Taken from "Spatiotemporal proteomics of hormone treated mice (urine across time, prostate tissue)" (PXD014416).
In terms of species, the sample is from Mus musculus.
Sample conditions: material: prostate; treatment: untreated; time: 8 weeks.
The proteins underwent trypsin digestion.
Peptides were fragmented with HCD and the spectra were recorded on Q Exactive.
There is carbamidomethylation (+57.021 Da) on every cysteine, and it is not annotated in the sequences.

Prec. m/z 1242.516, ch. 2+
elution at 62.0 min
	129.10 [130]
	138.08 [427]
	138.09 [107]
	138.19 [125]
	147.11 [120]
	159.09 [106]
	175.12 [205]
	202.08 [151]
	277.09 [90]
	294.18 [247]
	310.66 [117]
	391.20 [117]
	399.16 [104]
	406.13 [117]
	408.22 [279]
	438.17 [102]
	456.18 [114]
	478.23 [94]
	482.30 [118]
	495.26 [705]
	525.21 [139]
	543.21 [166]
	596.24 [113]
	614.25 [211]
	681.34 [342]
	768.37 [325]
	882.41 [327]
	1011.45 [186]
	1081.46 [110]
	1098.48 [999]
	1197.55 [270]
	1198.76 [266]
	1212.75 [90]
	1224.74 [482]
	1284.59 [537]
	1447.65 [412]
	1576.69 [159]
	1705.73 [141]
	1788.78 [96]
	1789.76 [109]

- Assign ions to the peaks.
  y1 +K	147.11
y2 +F	294.18
y3 +N	408.22
y4 +S	495.26
y5 +W	681.34
y6 +S	768.37
y7 +N	882.41
y8 +E	1011.45
y9 +S	1098.48
y10 +V	1197.55
y11 +S	1284.59
y12 +Y	1447.65
y13 +E	1576.69
y14 +E	1705.73
y1-H2O	129.10
y3-NH3	391.20
y4-NH3	478.23
y9-NH3	1081.46
b6-H2O	399.16
b7-H2O	456.18
b8-H2O	543.21
b9-H2O	614.25
internal NS	202.08
internal M(ox)E	277.09
internal M(ox)EE	406.13
immonium W	159.09

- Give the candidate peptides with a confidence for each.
  - AGGSGSGSAM(ox)EEYSVSENSWSNFK | secure, 99%

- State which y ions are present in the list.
  y1, y2, y3, y4, y5, y6, y7, y8, y9, y10, y11, y12, y13 and y14.

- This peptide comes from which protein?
  Seminal vesicle secretory protein 5 (Svs5, P30933), residues 44 to 67.

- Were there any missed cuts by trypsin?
  It has none.

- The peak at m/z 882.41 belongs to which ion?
  m/z 882.41: y7, the last 7 residues (NSWSNFK), charge 1+.